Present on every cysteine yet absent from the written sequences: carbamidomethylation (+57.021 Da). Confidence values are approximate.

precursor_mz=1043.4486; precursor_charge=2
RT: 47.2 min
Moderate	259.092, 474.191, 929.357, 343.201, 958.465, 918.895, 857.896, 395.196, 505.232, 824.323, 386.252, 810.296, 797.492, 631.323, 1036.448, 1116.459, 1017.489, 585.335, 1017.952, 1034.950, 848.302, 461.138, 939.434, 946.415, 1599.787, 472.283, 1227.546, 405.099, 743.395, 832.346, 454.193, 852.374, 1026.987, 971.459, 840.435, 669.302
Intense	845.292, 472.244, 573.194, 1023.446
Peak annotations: nothing assigned
Sequences that fit: unknown
Observed mass: 2084.883 Da

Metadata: Source species: Homo sapiens. The sample: material: esophagogastric junction tissue. Protein cleavage by trypsin. The mass spectrometer was autoflex.